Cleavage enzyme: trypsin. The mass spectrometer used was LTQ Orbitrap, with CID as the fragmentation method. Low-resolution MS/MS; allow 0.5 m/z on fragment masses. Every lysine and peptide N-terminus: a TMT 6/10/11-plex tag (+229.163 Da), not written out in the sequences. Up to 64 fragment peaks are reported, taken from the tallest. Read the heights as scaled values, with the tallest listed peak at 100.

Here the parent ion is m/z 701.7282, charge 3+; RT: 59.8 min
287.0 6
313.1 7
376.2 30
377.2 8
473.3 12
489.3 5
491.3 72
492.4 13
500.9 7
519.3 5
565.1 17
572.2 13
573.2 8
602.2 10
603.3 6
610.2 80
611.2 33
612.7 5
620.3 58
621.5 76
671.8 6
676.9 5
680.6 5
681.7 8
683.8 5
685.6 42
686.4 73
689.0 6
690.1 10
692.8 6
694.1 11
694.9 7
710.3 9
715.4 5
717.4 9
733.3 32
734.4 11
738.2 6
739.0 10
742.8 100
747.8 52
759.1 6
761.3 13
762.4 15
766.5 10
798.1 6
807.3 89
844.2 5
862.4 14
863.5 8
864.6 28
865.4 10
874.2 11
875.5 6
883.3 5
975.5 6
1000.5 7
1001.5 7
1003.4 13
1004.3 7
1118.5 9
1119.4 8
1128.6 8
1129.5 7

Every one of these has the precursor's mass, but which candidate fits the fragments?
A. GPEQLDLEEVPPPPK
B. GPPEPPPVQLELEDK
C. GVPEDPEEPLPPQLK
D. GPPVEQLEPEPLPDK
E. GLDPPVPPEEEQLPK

Which one? B, GPPEPPPVQLELEDK. Matched fragment ions of the b and y series: 4 for A, 12 for B, 5 for C, 5 for D and 4 for E.

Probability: 99%
Annotation: 742.8 -> b12++, 807.3 -> b13++, 610.2 -> b4, 621.5 -> b10++, 491.3 -> y2, 620.3 -> y3, 747.8 -> y11++, 685.6 -> b11++, 611.2 -> b4 isotope, 733.3 -> y4, 376.2 -> y1, 864.6 -> b14++, 565.1 -> b9++, 862.4 -> y5, 492.4 -> y2 isotope, 473.3 -> y2-H2O, 734.4 -> y4 isotope, 602.2 -> y8++ or y3-H2O, 863.5 -> y5 isotope, 1128.6 -> b9, 377.2 -> y1 isotope, 1000.5 -> b8, 500.9 -> b8++, 1129.5 -> b9 isotope, 975.5 -> y6, 287.0 -> b1, 715.4 -> y4-H2O, 676.9 -> b11-H2O++